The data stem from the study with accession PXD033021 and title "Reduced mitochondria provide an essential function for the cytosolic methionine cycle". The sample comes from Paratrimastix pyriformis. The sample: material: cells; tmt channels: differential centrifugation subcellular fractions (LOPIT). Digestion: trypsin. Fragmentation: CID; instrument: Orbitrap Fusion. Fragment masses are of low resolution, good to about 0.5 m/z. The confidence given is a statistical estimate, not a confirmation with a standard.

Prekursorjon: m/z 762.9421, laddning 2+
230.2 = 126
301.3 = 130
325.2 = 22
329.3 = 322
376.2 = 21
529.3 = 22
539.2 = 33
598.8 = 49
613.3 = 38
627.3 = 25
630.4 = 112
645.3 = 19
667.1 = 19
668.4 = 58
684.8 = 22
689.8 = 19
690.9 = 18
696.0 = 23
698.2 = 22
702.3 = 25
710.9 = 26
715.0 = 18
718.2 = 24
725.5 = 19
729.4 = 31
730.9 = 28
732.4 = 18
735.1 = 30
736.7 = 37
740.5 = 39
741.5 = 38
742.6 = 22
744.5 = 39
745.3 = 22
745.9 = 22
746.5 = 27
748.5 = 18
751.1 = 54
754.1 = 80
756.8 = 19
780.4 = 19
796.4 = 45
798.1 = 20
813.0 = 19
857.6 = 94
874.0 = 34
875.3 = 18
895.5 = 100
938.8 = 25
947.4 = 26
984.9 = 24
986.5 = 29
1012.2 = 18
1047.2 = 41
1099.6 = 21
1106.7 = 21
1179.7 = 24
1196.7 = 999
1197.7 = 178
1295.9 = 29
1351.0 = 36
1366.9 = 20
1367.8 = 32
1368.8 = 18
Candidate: (tmt)-VPLEQVPNIMR
How sure: confident, 99%
Next best: none in contention
Theoretical neutral mass: 1523.8697 Da | Matched intensity: 66% | Cleavages seen: 8 of 10 | Protein match: Flagellar associated protein (PAPYR_10149, A0ABQ8U6K7) | Residues: 383-393 | Neutral mass: 1523.870 Da | Residues whose order the peaks leave open: P7-N8, I9-M10
Ions assigned:
230.2 = 126 "n/a"
301.3 = 130 "a1"
325.2 = 22 "n/a"
329.3 = 322 "b1"
376.2 = 21 "n/a"
529.3 = 22 "n/a"
539.2 = 33 "b3"
598.8 = 49 "y10 2+"
613.3 = 38 "y5-NH3"
627.3 = 25 "n/a"
630.4 = 112 "y5"
645.3 = 19 "n/a"
667.1 = 19 "n/a"
668.4 = 58 "b4"
684.8 = 22 "n/a"
689.8 = 19 "n/a"
690.9 = 18 "n/a"
696.0 = 23 "n/a"
698.2 = 22 "n/a"
702.3 = 25 "n/a"
710.9 = 26 "n/a"
715.0 = 18 "n/a"
718.2 = 24 "n/a"
725.5 = 19 "n/a"
729.4 = 31 "y6"
730.9 = 28 "n/a"
732.4 = 18 "n/a"
735.1 = 30 "n/a"
736.7 = 37 "n/a"
740.5 = 39 "n/a"
741.5 = 38 "n/a"
742.6 = 22 "n/a"
744.5 = 39 "n/a"
745.3 = 22 "n/a"
745.9 = 22 "n/a"
746.5 = 27 "n/a"
748.5 = 18 "n/a"
751.1 = 54 "n/a"
754.1 = 80 "p-H2O 2+"
756.8 = 19 "n/a"
780.4 = 19 "n/a"
796.4 = 45 "b5"
798.1 = 20 "n/a"
813.0 = 19 "n/a"
857.6 = 94 "y7"
874.0 = 34 "n/a"
875.3 = 18 "n/a"
895.5 = 100 "b6"
938.8 = 25 "n/a"
947.4 = 26 "n/a"
984.9 = 24 "n/a"
986.5 = 29 "y8"
1012.2 = 18 "n/a"
1047.2 = 41 "n/a"
1099.6 = 21 "y9"
1106.7 = 21 "b8"
1179.7 = 24 "y10-NH3"
1196.7 = 999 "y10"
1197.7 = 178 "y10 iso1"
1295.9 = 29 "n/a"
1351.0 = 36 "b10"
1366.9 = 20 "n/a"
1367.8 = 32 "n/a"
1368.8 = 18 "n/a"